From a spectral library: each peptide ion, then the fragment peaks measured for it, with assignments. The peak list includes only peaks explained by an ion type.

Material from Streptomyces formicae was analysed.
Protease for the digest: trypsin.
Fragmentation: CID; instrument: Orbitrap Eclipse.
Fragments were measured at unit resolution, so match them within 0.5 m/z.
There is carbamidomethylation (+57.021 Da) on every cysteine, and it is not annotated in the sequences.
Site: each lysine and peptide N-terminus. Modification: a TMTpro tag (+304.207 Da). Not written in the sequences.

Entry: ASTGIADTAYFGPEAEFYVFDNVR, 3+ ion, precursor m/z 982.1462
1) 388.22/122 "y3"
2) 503.25/321 "y4"
3) 504.20/112 "y4 13C"
4) 650.33/999 "y5"
5) 651.36/469 "y5 13C"
6) 730.39/319 "b12++"
7) 734.53/319 "b5"
8) 743.34/250 "y12++"
9) 749.39/511 "y6"
10) 750.39/231 "y6 13C"
11) 771.91/237 "y13++"
12) 805.46/127 "b6"
13) 845.87/298 "y14++"
14) 878.95/198 "b15++"
15) 912.54/446 "y7"
16) 913.47/316 "y7 13C"
17) 920.43/139 "b7"
18) 927.01/192 "y15++"
19) 943.72/106 "b16++"
20) 1017.46/244 "b17++"
21) 1021.60/133 "b8"
22) 1059.53/346 "y8"
23) 1060.48/275 "y8 13C"
24) 1092.58/539 "b9"
25) 1093.56/364 "b9 13C"
26) 1098.97/617 "b18++"
27) 1148.55/800 "b19++"
28) 1188.57/383 "y9"
29) 1189.55/247 "y9 13C"
30) 1255.68/705 "b10"
31) 1256.67/427 "b10 13C"
32) 1259.60/141 "y10"
33) 1336.39/169 "b22++"
34) 1386.12/573 "b23++"
35) 1402.74/957 "b11"
36) 1403.73/770 "b11 13C"
37) 1459.66/490 "b12"
38) 1460.73/444 "b12 13C"
39) 1485.69/504 "y12"
40) 1542.80/480 "y13"
41) 1689.73/217 "y14"
Chance of being right: 0.99

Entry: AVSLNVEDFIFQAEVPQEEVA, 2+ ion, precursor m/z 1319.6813
1) 672.24/999 "y6"
2) 673.28/547 "y6 13C"
3) 883.33/52 "y8-NH3"
4) 1099.43/145 "y10"
5) 1246.59/313 "y11"
6) 1279.59/102 "b9"
7) 1280.56/80 "b9 13C"
8) 1392.72/439 "b10"
9) 1393.66/409 "b10 13C"
10) 1539.80/113 "b11"
11) 1540.80/102 "b11 13C"
12) 1667.86/139 "b12"
13) 1738.89/74 "b13"
14) 1867.85/247 "b14"
15) 1868.89/184 "b14 13C"
16) 1966.99/607 "b15"
Chance of being right: 0.99

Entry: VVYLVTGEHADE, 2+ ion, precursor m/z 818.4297
1) 376.34/38 "a1"
2) 404.31/115 "b1"
3) 453.17/35 "y4-H2O"
4) 471.18/161 "y4"
5) 503.30/103 "b2"
6) 638.52/23 "a3"
7) 651.98/908 "b9++"
8) 657.23/105 "y6"
9) 666.51/110 "b3"
10) 687.46/734 "b10++"
11) 745.01/999 "b11++"
12) 758.33/240 "y7"
13) 759.15/34 "y7 13C"
14) 779.56/231 "b4"
15) 780.49/28 "b4 13C"
16) 809.44/266 "parent-H2O++"
17) 857.35/64 "y8"
18) 878.57/379 "b5"
19) 961.67/38 "b6-H2O"
20) 970.47/27 "y9"
21) 979.65/164 "b6"
22) 1018.65/33 "b7-H2O"
23) 1036.58/67 "b7"
24) 1133.49/83 "y10"
25) 1137.74/48 "a8"
26) 1147.73/25 "b8-H2O"
27) 1165.66/576 "b8"
28) 1232.61/124 "y11"
Chance of being right: 0.99